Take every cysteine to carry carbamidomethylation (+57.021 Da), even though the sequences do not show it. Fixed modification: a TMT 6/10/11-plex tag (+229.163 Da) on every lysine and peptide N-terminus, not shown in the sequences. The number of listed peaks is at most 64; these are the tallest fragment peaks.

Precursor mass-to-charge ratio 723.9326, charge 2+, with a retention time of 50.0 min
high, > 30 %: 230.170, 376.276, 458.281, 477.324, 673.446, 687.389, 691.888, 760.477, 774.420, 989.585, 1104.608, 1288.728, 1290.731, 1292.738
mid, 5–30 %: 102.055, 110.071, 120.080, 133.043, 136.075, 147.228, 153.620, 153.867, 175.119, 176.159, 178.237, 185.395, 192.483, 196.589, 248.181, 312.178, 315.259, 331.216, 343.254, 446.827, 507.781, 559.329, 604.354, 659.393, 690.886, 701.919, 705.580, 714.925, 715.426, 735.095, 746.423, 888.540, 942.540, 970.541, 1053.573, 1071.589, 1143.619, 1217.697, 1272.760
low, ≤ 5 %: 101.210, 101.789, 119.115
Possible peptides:
1) LDTQSPVTK (99%)
Mods: only the fixed ones; Calculated mass: 1445.8495 Da; Error: +0.8 ppm; Explained intensity: 62%; Cleavages seen: 7 of 8; Species: Felis catus; Stretches of unproven order: P6-V7
Fragment matches: {"230.170": "intact tag", "315.259": "a1", "343.254": "b1", "376.276": "y1", "458.281": "b2", "477.324": "y2", "559.329": "b3", "659.393": "a4", "673.446": "y4", "687.389": "b4", "714.925": "precursor-H2O²⁺", "715.426": "precursor-NH3²⁺", "746.423": "a5", "760.477": "y5", "774.420": "b5", "888.540": "y6", "970.541": "b7", "989.585": "y7", "1053.573": "b8-H2O", "1071.589": "b8", "1104.608": "y8"}

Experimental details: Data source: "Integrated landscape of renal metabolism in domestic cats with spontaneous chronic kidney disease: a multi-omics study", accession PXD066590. Sampled organism(s): Felis catus. Recorded for this sample: material: kidney cortex. Digest: trypsin. Note that the instrument was Orbitrap Fusion Lumos.